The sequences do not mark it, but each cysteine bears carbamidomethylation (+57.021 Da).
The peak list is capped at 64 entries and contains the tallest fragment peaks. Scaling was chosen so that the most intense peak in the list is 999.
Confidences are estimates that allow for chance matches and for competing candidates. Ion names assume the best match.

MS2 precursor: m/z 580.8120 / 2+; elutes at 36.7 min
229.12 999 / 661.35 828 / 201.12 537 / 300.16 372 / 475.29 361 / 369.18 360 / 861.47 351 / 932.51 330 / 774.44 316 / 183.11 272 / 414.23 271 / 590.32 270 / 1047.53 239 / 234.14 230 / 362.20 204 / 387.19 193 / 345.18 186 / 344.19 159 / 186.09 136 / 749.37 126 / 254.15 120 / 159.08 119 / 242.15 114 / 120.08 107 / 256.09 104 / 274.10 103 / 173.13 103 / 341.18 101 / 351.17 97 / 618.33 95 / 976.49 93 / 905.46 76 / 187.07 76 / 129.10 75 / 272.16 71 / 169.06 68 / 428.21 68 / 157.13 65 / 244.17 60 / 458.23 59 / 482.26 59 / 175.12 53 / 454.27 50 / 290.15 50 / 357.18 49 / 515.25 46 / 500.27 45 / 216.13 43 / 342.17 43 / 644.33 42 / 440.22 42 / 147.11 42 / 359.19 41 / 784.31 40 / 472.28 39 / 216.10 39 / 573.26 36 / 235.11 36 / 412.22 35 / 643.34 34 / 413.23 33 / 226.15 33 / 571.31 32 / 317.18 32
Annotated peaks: 147.11 is y1 +K | 234.14 is y2 +S | 362.20 is y3 +Q | 475.29 is y4 +L | 590.32 is y5 +D | 661.35 is y6 +A | 774.44 is y7 +I | 861.47 is y8 +S | 932.51 is y9 +A | 1047.53 is y10 +N[Deamidated] | 229.12 is b2 +LN[Deamidated] | 300.16 is b3 +A | 387.19 is b4 +S | 500.27 is b5 +I | 571.31 is b6 +A | 129.10 is y1-H2O | 216.13 is y2-H2O | 344.19 is y3-H2O | 345.18 is y3-NH3 | 643.34 is y6-H2O | 644.33 is y6-NH3 | 369.18 is b4-H2O | 482.26 is b5-H2O | 201.12 is a2 | 272.16 is a3 | 359.19 is a4 | 472.28 is a5 | 159.08 is AS internal | 187.07 is N[Deamidated]A internal | 216.10 is QS internal | 242.15 is LQ internal | 256.09 is N[Deamidated]AS-H2O internal | 274.10 is N[Deamidated]AS internal | 357.18 is DLQ internal | 428.21 is ADLQ internal
Top candidate: LN[Deamidated]ASIADLQSK - very high
Modified residues: deamidation on N2 | Molecular formula: C49H85N13O19 | Error: +0.8 ppm | Neutral mass: 1159.609 Da

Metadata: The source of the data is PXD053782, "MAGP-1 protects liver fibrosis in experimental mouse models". Sample source (organism): Mus musculus. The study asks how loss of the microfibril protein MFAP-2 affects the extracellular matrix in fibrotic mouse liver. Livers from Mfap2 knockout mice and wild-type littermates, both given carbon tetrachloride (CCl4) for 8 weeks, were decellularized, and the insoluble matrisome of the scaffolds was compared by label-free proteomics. The sample: material: liver extracellular matrix scaffold; genotype: wild type (Mfap2+/+ littermate); treatment: carbon tetrachloride (CCl4) injection; time: 8 weeks of CCl4; extract: decellularized insoluble matrix, in-solution digest. Enzymatic digestion was performed using trypsin. For these measurements the instrument was LTQ Orbitrap Elite and fragmentation was done by HCD.